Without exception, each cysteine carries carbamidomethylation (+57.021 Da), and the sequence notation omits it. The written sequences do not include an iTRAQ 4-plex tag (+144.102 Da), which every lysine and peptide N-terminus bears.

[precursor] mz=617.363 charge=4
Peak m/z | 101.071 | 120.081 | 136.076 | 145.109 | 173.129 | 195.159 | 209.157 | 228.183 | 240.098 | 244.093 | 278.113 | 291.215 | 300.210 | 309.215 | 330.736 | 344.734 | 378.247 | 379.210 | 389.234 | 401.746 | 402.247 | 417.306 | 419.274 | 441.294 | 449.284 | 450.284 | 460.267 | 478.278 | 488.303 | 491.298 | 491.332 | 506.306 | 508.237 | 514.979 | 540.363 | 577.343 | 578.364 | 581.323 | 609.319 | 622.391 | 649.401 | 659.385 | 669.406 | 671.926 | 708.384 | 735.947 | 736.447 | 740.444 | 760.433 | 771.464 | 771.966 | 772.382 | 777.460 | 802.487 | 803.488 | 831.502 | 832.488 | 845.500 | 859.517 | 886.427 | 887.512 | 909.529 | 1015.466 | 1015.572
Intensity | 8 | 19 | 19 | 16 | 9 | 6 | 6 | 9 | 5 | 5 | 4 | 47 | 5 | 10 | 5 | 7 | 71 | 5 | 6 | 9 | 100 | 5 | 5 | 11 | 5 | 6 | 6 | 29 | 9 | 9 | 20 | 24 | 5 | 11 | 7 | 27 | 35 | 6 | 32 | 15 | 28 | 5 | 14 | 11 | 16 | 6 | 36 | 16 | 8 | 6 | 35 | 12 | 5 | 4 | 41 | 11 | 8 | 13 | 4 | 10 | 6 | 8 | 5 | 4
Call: KISADPAKVEAFQASLSK
Posterior probability: 99%
Next best: nothing close
Calculated monoisotopic mass: 2465.4341 Da
Explained intensity: 67%
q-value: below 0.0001
Source protein: Phosphoglycerate kinase 2 (Pgk2, P09041)
Protein positions: 139-156
Order taken from the database: I2-S3, P6-K8
Explained peaks: [(291.215, "y1"), (378.247, "y2"), (491.332, "y3"), (578.364, "y4"), (649.401, "y5"), (777.460, "y6"), (389.234, "y6++"), (832.488, "y13++"), (417.306, "b1"), (209.157, "b1++"), (309.215, "b3++"), (344.734, "b4++"), (803.488, "b5"), (402.247, "b5++"), (622.391, "b8++"), (671.926, "b9++"), (736.447, "b10++"), (491.298, "b10+++"), (771.966, "b11++"), (514.979, "b11+++"), (845.500, "b12++"), (909.529, "b13++"), (659.385, "b15+++"), (760.433, "y6-NH3"), (300.210, "b3-H2O++"), (441.294, "internal-PAK"), (540.363, "internal-PAKV"), (669.406, "internal-PAKVE"), (740.444, "internal-PAKVEA"), (101.071, "Imm-Q"), (120.081, "Imm-F"), (145.109, "cleaved tag")]

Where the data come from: Species sampled: Mus musculus. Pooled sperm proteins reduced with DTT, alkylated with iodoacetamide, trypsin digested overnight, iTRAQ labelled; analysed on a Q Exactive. The sample: material: sperm; itraq mix: Cmtm4 knockout and wild type. For digestion, trypsin was used. Measured on Q Exactive.